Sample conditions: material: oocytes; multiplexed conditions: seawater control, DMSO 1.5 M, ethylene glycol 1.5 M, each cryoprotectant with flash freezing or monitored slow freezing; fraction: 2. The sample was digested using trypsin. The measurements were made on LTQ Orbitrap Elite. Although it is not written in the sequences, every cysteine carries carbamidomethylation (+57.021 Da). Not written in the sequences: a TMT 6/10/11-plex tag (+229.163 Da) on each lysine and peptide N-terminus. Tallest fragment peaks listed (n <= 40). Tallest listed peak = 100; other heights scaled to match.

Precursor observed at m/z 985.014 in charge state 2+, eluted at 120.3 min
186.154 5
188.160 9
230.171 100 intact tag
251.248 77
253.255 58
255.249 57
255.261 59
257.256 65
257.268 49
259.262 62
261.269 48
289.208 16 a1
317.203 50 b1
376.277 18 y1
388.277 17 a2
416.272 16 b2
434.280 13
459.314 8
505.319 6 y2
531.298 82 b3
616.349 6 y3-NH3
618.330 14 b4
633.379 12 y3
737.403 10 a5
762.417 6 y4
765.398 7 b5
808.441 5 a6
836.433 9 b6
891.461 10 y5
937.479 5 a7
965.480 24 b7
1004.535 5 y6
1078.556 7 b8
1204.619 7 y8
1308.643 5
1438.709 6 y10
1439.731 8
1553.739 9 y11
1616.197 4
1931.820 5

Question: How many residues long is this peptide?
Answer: Number of residues: 13.

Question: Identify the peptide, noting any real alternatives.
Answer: SVDSFAEIEEQEK [very strong, 99%]

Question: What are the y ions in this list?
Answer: y1, y2, y3, y4, y5, y6, y8, y10 and y11.

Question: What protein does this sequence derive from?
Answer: ZP domain-containing protein (MGAL_10B092355A, A0A8B6GHH0), residues 300 to 312.

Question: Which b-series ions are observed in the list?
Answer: b1, b2, b3, b4, b5, b6, b7 and b8.

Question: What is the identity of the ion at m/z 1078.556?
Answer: The ion at m/z 1078.556 is b8, corresponding to the first 8 residues (SVDSFAEI), charge 1+.